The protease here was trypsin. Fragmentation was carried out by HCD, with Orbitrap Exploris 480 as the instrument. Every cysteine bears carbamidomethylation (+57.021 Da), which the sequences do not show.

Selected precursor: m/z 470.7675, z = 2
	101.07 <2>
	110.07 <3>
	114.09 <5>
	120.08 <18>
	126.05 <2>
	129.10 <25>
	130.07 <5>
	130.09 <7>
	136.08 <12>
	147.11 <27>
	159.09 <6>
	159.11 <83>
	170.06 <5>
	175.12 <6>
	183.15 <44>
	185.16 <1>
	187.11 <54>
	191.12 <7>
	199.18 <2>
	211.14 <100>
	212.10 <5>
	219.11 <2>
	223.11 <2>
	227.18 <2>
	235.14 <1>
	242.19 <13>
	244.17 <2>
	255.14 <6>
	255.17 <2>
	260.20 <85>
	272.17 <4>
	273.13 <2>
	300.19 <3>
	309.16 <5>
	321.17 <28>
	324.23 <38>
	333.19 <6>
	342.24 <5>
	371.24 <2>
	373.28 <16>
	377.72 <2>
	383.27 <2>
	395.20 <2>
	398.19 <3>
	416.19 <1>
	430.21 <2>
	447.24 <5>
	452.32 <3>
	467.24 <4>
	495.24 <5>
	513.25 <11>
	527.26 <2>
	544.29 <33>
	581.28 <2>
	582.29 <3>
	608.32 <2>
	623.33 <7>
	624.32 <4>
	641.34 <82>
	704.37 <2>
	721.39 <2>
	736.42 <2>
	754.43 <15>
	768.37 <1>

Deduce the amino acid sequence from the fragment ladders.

The neutral mass is 939.520 Da for the 2+ precursor at m/z 470.7675.

y-ion series, C-terminus onward, starting at 19.018 (water plus a proton):
y1 147.11: +128.09 = K
y2 333.19: +186.08 = W
y3 447.24: +114.05 = N
y4 544.29: +97.05 = P
y5 641.34: +97.05 = P
y6 754.43: +113.09 = L/I
MH+ minus the last y ion: 186.10 = a gap that fits W, or S + V (order open)

b series, read from the N-terminus, beginning at a proton (1.007):
b2 187.11: +186.10 = a gap that fits S + V (order open)
b3 300.19: +113.08 = L/I

From these steps alone: [186.10]LPPNWK. L stands for leucine or isoleucine, which have the same mass.

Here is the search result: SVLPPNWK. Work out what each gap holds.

186.10 Da is SV, whose residues add up to 186.100.
Total: 939.518 Da calculated, 939.520 Da from the precursor.

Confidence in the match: 99%
Fragment ions: {"y(1)-H2O": 129.10, "y(1)-NH3": 130.09, "y(1)": 147.11, "immonium W": 159.09, "a(2)": 159.11, "internal LP-CO": 183.15, "b(2)": 187.11, "internal LP": 211.14, "internal PN": 212.10, "b(3)": 300.19, "internal PPN": 309.16, "y(5)++": 321.17, "y(2)": 333.19, "y(6)++": 377.72, "internal PNW": 398.19, "y(3)-NH3": 430.21, "y(3)": 447.24, "internal PPNW": 495.24, "y(4)-NH3": 527.26, "y(4)": 544.29, "y(5)-NH3": 624.32, "y(5)": 641.34, "y(6)": 754.43}